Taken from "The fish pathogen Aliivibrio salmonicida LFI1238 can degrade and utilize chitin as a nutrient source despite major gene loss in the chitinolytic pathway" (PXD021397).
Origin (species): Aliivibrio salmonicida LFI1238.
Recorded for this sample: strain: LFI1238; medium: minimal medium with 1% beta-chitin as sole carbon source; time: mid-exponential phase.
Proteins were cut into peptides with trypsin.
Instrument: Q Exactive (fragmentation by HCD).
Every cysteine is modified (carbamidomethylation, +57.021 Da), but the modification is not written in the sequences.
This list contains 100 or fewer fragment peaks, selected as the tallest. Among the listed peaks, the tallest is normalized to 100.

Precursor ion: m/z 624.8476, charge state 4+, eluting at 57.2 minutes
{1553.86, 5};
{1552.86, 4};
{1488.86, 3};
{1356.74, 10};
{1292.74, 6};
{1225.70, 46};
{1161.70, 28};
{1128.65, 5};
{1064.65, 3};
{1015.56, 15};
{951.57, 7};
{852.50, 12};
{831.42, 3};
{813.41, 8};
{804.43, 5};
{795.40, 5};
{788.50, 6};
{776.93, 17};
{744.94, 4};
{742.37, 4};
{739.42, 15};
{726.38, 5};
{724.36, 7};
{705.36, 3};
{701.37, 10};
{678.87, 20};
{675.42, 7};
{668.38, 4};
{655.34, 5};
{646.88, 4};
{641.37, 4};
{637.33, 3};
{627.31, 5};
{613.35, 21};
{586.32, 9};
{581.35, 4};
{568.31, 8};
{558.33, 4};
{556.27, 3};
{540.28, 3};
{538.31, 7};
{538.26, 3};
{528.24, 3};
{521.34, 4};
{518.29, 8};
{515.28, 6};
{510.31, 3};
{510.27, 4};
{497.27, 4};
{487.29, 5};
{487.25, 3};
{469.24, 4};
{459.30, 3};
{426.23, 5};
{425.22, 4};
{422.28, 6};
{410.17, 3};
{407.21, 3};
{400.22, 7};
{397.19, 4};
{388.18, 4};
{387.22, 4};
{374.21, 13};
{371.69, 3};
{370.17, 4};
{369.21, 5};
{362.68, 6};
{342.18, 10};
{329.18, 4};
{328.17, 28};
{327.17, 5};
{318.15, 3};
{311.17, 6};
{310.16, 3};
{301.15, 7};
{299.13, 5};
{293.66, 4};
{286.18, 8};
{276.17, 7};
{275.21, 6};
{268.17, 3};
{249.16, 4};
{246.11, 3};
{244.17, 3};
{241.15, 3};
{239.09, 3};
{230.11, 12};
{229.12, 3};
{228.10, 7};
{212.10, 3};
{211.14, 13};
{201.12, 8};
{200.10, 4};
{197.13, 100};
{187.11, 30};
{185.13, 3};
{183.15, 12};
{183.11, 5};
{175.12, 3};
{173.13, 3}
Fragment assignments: b2 (187.11); internal ASS-H2O (228.10); internal ASS (246.11); b3-H2O (268.17); y2 (275.21); b3 (286.18); internal TQA (301.15); internal VTQ-H2O (311.17); internal AM(ox)V (318.15); internal PVM (328.17); internal VTQ (329.18); internal MPL (342.18); b4-H2O (369.21); internal PLY (374.21); b4 (387.22); internal TQAS (388.18); internal VTQA (400.22); y3 (422.28); internal PVMP (425.22); internal PLYI (487.29); b5-H2O (497.27); b5 (515.28); y13+++ (518.29); y4 (521.34); internal PVMPL (538.31); a6 (558.33); b6-H2O (568.31); y10-CH4SO++ (581.35); b6 (586.32); y10++ (613.35); y11-CH4SO++ (646.88); b7-H2O (655.34); y5 (668.38); y6-CH4SO (675.42); y11++ (678.87); internal PVMPLY (701.37); internal PLYIAM(ox) (705.36); y6 (739.42); b8-H2O (742.37); y13-CH4SO++ (744.94); y13++ (776.93); y7-CH4SO (788.50); b9-H2O (813.41); b9 (831.42); y7 (852.50); y8-CH4SO (951.57); y8 (1015.56); y9-CH4SO (1064.65); y9 (1128.65); y10-CH4SO (1161.70); y10 (1225.70); y11-CH4SO (1292.74); y11 (1356.74); y13-CH4SO (1488.86); y13 (1552.86); y13 iso1 (1553.86)
Call: SVVTQASSAIPVMPLYIAM(ox)VFKK
Estimated confidence: 99%
Not ruled out: none in contention
Modified residues: oxidation on M19 | Formula: C115H190N26O31S2 | Share of listed intensity explained: 62% | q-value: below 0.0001 | From protein: Enoyl-[acyl-carrier-protein] reductase [NADH] (fabV, B6EHQ2) | Location: 272-294 | Order taken from the database: S1-V2, S7-A9, P11-V12